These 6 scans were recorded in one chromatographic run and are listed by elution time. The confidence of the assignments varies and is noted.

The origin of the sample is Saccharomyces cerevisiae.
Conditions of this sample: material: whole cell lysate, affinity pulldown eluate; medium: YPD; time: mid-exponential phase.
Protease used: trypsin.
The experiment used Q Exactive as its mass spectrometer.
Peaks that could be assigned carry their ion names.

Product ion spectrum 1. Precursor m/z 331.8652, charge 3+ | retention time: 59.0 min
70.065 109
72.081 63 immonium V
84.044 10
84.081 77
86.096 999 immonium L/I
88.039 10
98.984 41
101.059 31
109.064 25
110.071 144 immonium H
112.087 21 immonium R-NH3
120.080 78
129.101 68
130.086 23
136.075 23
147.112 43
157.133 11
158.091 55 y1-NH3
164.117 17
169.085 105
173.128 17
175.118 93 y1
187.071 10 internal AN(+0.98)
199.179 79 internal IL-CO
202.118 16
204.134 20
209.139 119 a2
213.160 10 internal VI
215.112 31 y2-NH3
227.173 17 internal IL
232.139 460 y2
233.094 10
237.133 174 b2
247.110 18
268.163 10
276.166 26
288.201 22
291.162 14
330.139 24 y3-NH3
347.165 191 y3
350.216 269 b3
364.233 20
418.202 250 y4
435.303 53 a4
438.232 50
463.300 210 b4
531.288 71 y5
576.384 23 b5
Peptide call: HVILLAN(+0.98)GR
Match confidence: 99%
Explained intensity: 79% | Taxon: Saccharomyces cerevisiae

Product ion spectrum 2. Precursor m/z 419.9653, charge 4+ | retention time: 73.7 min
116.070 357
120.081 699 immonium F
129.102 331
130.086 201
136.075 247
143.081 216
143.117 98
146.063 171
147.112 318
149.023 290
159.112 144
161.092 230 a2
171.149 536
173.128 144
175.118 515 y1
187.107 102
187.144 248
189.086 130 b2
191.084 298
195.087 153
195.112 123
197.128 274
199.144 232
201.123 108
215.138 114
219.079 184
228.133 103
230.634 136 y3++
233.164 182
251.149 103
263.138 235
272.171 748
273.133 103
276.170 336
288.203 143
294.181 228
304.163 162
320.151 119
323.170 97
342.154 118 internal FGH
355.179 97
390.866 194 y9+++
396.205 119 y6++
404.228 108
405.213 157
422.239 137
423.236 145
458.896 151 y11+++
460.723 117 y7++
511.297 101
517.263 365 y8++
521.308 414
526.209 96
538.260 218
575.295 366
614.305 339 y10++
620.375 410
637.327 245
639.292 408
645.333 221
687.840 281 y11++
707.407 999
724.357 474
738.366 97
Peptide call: STLFGHLETTEERR with an M+1 precursor
Match confidence: 99%
Explained intensity: 22% | Taxon: Saccharomyces cerevisiae

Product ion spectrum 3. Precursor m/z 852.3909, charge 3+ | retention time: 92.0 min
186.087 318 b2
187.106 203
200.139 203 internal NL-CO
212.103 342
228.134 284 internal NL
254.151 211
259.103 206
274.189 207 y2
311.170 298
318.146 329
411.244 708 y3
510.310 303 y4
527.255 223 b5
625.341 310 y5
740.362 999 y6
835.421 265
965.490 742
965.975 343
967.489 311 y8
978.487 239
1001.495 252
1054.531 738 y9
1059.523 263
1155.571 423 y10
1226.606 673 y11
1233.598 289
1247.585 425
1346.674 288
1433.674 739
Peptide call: NANNLNLDTDDEATSNIN(+0.98)DVHVR
Match confidence: 95%
Explained intensity: 51% | Taxon: Saccharomyces cerevisiae

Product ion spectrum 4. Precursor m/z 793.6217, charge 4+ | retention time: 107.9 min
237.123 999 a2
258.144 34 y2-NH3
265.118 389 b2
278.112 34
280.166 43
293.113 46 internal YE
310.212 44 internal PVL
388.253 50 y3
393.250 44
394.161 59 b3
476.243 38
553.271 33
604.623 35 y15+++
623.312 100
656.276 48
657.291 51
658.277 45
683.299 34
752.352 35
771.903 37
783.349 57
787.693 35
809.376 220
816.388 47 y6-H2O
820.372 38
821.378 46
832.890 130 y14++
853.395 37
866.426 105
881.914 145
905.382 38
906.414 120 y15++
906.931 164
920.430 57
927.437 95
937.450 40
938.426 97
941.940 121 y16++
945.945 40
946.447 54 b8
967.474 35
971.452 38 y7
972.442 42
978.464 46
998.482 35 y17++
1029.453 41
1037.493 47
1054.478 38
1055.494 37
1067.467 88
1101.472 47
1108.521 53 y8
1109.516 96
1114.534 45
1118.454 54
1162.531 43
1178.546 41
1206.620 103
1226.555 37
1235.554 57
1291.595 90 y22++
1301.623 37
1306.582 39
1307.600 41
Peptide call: TYEPVLNEDDLAFGGEANKHHW(+15.99)EDLQK
Match confidence: 40%

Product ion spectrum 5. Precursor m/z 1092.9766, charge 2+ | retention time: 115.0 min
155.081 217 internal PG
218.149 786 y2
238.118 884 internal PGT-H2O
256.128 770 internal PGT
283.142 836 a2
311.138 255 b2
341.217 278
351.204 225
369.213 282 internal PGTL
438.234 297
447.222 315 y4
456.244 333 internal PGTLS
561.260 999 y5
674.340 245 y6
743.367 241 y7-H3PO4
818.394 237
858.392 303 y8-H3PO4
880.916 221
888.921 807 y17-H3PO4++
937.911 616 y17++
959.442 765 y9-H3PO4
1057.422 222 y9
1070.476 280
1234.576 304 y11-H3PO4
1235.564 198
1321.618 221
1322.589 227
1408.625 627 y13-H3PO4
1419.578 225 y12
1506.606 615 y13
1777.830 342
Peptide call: FYPGTLSSFQTDS(+79.97)INNDAK
Match confidence: 98%
Explained intensity: 81% | Taxon: Saccharomyces cerevisiae

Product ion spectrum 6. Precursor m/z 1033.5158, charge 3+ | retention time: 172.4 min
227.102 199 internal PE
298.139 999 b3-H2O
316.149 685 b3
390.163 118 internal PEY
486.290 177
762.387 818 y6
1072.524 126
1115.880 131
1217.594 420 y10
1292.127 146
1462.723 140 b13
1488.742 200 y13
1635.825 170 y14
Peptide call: DSIISPEYLSDEIFSAINNNLPHAYFK with an M+1 precursor
Match confidence: 60%